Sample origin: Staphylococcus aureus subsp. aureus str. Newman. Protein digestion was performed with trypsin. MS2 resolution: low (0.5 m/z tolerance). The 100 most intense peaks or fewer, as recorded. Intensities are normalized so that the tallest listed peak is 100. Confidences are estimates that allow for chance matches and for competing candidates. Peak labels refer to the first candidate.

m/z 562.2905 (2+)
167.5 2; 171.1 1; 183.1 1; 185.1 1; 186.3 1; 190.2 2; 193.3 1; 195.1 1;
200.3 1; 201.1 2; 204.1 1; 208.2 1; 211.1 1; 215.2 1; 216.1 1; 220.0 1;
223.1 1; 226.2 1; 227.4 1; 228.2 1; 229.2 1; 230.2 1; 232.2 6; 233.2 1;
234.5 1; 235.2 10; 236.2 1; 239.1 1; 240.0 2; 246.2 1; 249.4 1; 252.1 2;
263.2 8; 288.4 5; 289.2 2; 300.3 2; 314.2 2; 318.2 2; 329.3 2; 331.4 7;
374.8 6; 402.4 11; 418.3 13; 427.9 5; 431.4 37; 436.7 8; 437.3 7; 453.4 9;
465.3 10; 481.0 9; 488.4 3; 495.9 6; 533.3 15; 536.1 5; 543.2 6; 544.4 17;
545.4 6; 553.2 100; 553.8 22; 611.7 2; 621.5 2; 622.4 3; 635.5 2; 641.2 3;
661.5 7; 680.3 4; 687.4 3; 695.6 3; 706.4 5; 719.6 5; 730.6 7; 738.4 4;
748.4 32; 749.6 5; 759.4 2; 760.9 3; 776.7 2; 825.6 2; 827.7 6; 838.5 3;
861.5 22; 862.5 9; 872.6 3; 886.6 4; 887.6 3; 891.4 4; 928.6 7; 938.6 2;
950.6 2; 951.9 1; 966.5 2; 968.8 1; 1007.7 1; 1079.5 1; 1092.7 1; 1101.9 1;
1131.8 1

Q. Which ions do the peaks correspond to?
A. p-H2O^2 at 553.2; y8^2 at 431.4; y7 at 748.4; y8 at 861.5; y5 at 533.3; y4 at 418.3; a2 at 235.2; y9^2 at 481.0; y8 M+1 at 862.5; b2 at 263.2; y6 at 661.5; y6^2 at 331.4; y2 at 232.2; y7^2 at 374.8; y7 M+1 at 749.6; b6 at 706.4

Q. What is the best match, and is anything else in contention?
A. YVLSKDEGGR (high, 99%)

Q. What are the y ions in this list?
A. y2, y4, y5, y6, y7, y8 and y9.

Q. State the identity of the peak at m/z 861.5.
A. The m/z 861.5 peak is y8, meaning the last 8 residues (LSKDEGGR), charge 1+.

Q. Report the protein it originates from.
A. Elongation factor Tu (tuf, A6QEK0), residues 310 to 319.